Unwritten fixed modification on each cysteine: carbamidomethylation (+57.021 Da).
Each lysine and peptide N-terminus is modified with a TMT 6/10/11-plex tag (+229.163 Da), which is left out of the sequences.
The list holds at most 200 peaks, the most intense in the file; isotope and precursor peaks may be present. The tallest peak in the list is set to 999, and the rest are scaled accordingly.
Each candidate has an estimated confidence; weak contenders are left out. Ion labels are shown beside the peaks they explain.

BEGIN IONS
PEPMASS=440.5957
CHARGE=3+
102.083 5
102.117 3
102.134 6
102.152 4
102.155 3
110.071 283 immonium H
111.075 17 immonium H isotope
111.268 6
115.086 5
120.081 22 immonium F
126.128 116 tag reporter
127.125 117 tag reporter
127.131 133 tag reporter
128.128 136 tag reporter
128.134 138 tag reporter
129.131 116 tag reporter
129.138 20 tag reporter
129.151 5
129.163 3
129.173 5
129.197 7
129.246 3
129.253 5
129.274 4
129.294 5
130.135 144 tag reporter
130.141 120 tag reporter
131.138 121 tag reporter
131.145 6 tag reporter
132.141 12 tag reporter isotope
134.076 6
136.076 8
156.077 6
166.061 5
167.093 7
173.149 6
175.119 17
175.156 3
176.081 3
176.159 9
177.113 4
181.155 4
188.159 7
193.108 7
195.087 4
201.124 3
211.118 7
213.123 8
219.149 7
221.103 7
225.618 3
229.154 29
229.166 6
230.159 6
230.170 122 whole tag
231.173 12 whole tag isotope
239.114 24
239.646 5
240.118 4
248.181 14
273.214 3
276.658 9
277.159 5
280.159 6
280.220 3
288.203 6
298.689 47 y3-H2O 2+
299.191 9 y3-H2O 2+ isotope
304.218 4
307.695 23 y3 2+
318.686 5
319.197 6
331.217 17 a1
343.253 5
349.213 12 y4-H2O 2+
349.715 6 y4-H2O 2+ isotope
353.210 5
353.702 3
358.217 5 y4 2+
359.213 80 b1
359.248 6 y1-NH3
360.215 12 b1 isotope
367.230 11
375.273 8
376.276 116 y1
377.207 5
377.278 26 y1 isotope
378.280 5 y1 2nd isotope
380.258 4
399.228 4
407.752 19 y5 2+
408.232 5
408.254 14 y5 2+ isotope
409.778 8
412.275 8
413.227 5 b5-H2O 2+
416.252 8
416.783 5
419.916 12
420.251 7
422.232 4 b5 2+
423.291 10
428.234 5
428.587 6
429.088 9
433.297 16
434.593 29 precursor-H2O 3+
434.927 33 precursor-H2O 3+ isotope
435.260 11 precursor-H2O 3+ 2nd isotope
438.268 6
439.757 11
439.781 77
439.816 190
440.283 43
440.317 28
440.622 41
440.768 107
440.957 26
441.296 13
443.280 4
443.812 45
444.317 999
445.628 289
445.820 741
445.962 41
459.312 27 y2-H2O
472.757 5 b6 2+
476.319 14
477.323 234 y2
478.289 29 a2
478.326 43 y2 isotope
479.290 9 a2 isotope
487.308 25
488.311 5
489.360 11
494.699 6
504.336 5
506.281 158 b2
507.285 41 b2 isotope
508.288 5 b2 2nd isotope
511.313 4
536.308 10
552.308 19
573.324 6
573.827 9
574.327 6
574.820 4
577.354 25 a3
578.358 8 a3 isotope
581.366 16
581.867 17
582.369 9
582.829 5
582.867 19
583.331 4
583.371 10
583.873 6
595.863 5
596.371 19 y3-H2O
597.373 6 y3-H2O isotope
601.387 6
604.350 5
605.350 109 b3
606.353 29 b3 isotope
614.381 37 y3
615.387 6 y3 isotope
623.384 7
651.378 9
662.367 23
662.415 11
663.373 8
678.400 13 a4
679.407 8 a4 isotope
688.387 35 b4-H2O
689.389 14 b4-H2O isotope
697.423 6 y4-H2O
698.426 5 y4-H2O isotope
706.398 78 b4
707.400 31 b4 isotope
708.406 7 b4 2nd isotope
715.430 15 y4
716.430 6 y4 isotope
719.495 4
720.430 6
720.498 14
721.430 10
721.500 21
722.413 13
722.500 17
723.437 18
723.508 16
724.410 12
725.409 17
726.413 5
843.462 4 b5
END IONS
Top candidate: EFVTHTK
Match probability: 99%
Modifications: only the fixed ones; Chemical formula: C55[13C]8H100N12[15N]2O16; Precursor error: +0.1 ppm; Neutral mass: 1318.765 Da; Order taken from the database: none

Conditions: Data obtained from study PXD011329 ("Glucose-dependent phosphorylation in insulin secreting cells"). The origin of the sample is Rattus norvegicus. Sample conditions: strain: INS-1E; material: cell lysate; medium: Krebs-Ringer bicarbonate HEPES buffer; multiplexed conditions: high glucose 16.7 mM and low glucose 2.5 mM at 5, 30 and 60 min. Digested with trypsin. Spectra from LTQ Orbitrap Elite.